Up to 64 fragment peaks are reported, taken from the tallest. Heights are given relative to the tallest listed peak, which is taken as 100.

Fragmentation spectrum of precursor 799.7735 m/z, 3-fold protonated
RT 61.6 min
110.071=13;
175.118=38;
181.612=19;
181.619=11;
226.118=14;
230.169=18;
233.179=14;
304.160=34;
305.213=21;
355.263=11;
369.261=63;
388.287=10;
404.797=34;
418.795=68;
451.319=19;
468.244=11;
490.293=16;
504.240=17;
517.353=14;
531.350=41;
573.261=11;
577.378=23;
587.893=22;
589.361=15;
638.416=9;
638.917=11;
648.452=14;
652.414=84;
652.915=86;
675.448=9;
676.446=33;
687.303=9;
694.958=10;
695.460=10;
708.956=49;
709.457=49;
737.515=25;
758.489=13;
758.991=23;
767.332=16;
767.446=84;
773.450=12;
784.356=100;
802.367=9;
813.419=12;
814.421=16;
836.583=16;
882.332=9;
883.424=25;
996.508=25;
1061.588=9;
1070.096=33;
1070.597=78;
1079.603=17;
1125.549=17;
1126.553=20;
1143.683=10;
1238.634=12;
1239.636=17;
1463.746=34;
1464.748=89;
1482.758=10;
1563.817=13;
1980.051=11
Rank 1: [TMTpro]-K[TMTpro]VPQLEIVPNS[Phospho]AEER
Certainty: 0.99
Competing matches: none found
Share of listed intensity explained: 57%
Organism: Bos taurus
Cleavage: one end was not made by the enzyme
Order taken from the database: P3-Q4, P9-S11, A12-E13
Ion assignments:
- 175.12: y1
- 226.12: int(PQ)
- 304.16: y2
- 305.21: whole tag
- 369.26: b1^2
- 418.80: b2^2
- 468.24: int(PQLE)
- 504.24: y4
- 531.35: b4^2
- 573.26: y5-98
- 587.89: b5^2
- 652.41: b6^2
- 652.92: b6^2 13C
- 687.30: y6-98
- 708.96: b7^2
- 709.46: b7^2 13C
- 737.52: b1
- 758.49: b8^2
- 758.99: b8^2 13C
- 784.36: y7-98
- 836.58: b2
- 882.33: y7
- 883.42: y8-98
- 996.51: y9-98
- 1125.55: y10-98
- 1126.55: y10-98 13C
- 1238.63: y11-98
- 1239.64: y11-98 13C
- 1463.75: y13-98

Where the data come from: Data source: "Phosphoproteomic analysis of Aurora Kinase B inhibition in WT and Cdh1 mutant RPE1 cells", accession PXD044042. Derived from Homo sapiens. Sample details: strain: RPE1; material: cells; tmt mix: wild type and Cdh1 mutant, barasertib and untreated. Protein cleavage by trypsin. Which instrument and fragmentation? Orbitrap Eclipse and HCD.